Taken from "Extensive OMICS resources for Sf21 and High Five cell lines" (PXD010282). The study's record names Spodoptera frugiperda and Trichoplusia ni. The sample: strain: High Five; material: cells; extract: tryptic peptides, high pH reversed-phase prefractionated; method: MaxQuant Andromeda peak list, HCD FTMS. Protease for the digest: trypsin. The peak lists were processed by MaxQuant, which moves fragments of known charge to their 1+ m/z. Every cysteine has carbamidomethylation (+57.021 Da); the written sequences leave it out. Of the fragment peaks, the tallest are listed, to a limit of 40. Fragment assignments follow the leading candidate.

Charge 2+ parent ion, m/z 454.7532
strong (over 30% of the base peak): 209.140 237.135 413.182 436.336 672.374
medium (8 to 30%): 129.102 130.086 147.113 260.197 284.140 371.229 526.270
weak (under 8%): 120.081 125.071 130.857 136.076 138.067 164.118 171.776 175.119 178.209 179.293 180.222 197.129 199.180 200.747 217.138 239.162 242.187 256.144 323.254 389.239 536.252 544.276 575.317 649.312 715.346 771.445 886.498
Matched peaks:
mz,ion
147.113,y1 +K
260.197,y2 +L
389.239,y3 +E
575.317,y4 +W
672.374,y5 +P
771.445,y6 +V
237.135,b2 +HV
649.312,b5 +PWE
129.102,y1-H2O
130.086,y1-NH3
242.187,y2-H2O
371.229,y3-H2O
209.140,a2
197.129,internal-VP
256.144,internal-PW-CO
284.140,internal-PW
413.182,internal-PWE
526.270,internal-PWEL
Putative IDs:
  HVPWELK | secure
Modifications: none; Elemental formula: C44H65N11O10; Error: +0.3 ppm; Bonds covered: 6 of 6; Observed mass: 907.492 Da